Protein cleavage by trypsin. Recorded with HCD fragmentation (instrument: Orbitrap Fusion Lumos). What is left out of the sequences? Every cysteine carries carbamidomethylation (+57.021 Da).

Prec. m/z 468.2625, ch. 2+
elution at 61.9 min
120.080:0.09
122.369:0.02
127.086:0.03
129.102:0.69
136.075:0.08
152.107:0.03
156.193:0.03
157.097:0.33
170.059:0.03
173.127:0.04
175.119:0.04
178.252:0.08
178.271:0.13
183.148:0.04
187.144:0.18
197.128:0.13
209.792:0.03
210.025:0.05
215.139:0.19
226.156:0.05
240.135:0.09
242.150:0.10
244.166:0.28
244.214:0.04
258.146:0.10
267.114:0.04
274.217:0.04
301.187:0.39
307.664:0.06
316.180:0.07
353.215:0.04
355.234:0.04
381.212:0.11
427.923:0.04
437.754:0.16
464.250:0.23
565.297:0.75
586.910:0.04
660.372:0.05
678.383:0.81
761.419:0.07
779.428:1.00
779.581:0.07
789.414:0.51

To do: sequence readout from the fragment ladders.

The neutral mass is 934.510 Da for the 2+ precursor at m/z 468.2625.

We read the y series from the C-terminus, starting from water plus a proton (19.018):
y2 244.166: +225.148 = possibly K + P (order not shown)
y3 301.187: +57.021 = G
y4 464.250: +163.063 = Y
y5 565.297: +101.047 = T
y6 678.383: +113.086 = L/I
y7 779.428: +101.045 = T
Final y -> MH+: 156.09 = possibly R, or G + V (order not shown)

b series, reading in from the N-terminus, initial value a proton (1.007):
b? 157.097: +156.090 = possibly R, or G + V (order not shown)
b? 258.146: +101.049 = T
b? 789.414: +531.268 = an unresolved gap
Remaining mass between the last b ion and MH+ - H2O: 128.09 = K

Joining the ladders at b 789.414 and y 244.166: 97.06 = P

Reading, N- to C-terminus: [156.090 Da]TLTYGPK (unresolved stretches are given as masses). Mass does not tell L from I, so L stands for either.

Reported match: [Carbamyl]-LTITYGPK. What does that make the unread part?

156.090 Da is [Carbamyl]-L, whose residues add up to 156.090.
Calculated mass 934.512 Da; observed 934.510 Da.

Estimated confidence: 85%
Identified fragments: 244.166 is y2, 301.187 is y3, 464.250 is y4, 565.297 is y5, 678.383 is y6, 779.428 is y7, 157.097 is b1, 258.146 is b2, 789.414 is b7, 226.156 is y2-H2O, 660.372 is y6-H2O, 761.419 is y7-H2O, 381.212 is y7-H2O++, 240.135 is b2-H2O, 353.215 is b3-H2O, 129.102 is a1, 187.144 is internal-TI-CO, 197.128 is internal-TI-H2O, 215.139 is internal-TI, 136.075 is immonium Y